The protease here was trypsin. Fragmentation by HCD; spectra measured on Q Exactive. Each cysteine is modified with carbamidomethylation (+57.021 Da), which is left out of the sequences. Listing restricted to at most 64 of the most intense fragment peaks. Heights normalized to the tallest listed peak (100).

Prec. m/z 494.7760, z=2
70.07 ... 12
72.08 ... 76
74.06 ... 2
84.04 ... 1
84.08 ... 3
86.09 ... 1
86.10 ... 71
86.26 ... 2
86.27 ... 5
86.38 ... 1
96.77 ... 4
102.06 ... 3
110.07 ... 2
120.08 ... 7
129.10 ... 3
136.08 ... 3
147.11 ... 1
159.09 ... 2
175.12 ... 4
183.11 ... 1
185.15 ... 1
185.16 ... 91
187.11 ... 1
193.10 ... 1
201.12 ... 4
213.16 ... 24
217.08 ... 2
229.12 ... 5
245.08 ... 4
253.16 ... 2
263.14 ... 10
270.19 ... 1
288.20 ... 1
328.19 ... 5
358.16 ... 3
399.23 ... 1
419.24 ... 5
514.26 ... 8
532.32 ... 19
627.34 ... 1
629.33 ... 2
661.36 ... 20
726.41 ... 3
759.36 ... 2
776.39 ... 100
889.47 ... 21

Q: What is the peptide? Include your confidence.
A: VLDELRPF, 0.99

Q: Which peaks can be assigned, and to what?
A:
263.14	y(2) +PF
419.24	y(3) +R
532.32	y(4) +L
661.36	y(5) +E
776.39	y(6) +D
889.47	y(7) +L
213.16	b(2) +VL
328.19	b(3) +D
726.41	b(6) +ELR
759.36	y(6)-NH3
185.16	a(2)
201.12	int. LD-CO
217.08	int. DE-CO
229.12	int. LD
245.08	int. DE
270.19	int. LR
358.16	int. LDE
399.23	int. ELR
514.26	int. DELR
70.07	imm P
72.08	imm V
84.04	imm E-H2O
86.10	imm L/I
102.06	imm E
120.08	imm F

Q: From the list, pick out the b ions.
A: b2, b3 and b6.